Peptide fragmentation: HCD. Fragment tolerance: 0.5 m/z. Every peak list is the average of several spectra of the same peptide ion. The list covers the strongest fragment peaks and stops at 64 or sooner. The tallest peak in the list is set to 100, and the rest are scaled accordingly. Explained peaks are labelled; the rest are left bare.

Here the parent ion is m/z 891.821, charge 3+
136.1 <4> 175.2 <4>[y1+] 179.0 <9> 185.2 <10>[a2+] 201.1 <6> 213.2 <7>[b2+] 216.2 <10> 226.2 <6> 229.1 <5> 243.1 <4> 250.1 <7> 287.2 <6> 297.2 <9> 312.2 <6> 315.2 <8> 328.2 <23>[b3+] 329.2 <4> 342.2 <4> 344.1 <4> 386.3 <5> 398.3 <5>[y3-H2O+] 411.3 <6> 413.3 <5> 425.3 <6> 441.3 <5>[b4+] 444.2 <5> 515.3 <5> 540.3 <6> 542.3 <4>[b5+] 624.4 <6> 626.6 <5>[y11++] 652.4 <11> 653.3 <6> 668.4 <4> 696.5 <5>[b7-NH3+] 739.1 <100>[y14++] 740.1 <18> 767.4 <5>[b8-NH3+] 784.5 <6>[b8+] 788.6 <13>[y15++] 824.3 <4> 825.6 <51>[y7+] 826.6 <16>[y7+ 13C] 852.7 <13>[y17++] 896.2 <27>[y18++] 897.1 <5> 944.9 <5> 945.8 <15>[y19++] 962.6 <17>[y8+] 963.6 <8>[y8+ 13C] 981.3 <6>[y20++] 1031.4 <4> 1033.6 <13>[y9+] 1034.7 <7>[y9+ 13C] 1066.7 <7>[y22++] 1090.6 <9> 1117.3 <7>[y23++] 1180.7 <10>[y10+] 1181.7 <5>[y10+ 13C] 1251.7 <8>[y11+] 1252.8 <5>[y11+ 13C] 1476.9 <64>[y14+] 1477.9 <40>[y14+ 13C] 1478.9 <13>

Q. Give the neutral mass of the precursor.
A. Evaluating 3 × (m/z − 1.00728) gives 2672.441 Da.

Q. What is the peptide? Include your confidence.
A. VLDLTGNAVSGAVPGAAFAHPALQQLR - 0.99

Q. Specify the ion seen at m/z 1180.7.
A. m/z 1180.7, ion y10+, the last 10 residues (FAHPALQQLR), charge 1+.

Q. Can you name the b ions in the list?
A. b2, b3, b4, b5 and b8.

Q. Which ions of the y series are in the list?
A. y1, y7, y8, y9, y10, y11, y14, y15, y17, y18, y19, y20, y22 and y23.